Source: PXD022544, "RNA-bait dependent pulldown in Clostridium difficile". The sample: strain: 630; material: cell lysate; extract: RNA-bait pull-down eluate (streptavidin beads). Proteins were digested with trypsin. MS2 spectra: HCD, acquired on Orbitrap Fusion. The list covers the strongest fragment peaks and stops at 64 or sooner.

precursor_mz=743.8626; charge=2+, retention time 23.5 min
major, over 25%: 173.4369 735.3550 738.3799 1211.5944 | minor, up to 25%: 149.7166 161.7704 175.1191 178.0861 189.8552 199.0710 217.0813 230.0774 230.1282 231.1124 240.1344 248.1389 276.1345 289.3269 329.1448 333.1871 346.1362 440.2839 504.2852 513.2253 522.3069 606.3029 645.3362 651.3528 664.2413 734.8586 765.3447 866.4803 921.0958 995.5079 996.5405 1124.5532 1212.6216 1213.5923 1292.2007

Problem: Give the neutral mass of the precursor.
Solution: 1485.711 Da, obtained as 2 × (m/z − 1.00728).

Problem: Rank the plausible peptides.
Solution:
1. QFSEEKSESFIR - confident, 99%

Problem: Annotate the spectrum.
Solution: 175.1191 -> y1, 199.0710 -> SE-H2O internal, 217.0813 -> SE internal, 248.1389 -> a2, 276.1345 -> b2, 346.1362 -> b3-NH3, 504.2852 -> y4-H2O, 522.3069 -> y4, 606.3029 -> y10++, 651.3528 -> y5, 734.8586 -> parent-H2O++, 735.3550 -> parent-NH3++, 738.3799 -> y6, 866.4803 -> y7, 995.5079 -> y8, 1124.5532 -> y9, 1211.5944 -> y10

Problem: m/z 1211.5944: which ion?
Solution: At m/z 1211.5944 the ion is y10, which denotes the last 10 residues (SEEKSESFIR), charge 1+.

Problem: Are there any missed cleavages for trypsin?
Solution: Yes: after K6 (1 in all).